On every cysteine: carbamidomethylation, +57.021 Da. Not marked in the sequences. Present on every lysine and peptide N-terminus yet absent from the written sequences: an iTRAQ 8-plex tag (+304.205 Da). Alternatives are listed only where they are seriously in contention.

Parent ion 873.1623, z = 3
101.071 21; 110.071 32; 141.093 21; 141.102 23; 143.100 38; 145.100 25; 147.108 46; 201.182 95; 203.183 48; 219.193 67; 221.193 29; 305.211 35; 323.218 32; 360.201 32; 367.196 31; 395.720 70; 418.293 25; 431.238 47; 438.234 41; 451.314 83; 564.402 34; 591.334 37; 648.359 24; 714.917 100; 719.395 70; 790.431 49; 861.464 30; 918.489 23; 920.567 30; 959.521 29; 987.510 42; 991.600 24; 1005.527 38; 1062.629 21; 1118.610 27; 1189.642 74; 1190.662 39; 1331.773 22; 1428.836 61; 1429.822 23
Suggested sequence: GSAAGAAAGSLAPPTAAAGGIELK
Chance of being right: 99%
Close rivals: n/a
Theoretical neutral mass: 2616.4696 Da
Matched intensity: 55%
Cleavages seen: 15 of 23
Source protein: Cullin family profile domain-containing protein (PCOR1329_LOCUS85443, A0ABN9YIT7)
Precursor neutral mass: 2616.465 Da
Matched peaks:
451.314  y_1
564.402  y_2
920.567  y_6
991.600  y_7
1062.629  y_8
1331.773  y_11
1428.836  y_12
714.917  y_12++
591.334  b_4
648.359  b_5
719.395  b_6
790.431  b_7
861.464  b_8
918.489  b_9
1005.527  b_10
1118.610  b_11
1189.642  b_12
987.510  b_10-H2O
367.196  int. APPT
438.234  int. PPTAA
305.211  whole tag

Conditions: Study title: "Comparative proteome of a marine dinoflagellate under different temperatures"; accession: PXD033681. Sample species: Prorocentrum donghaiense. Conditions of this sample: material: cells; medium: K medium in filtered seawater (30 psu); itraq mix: 19, 22, 25 and 28 °C, two biological replicates each. Proteolysis: trypsin. The peptide ions were fragmented by HCD; the mass spectrometer was Q Exactive.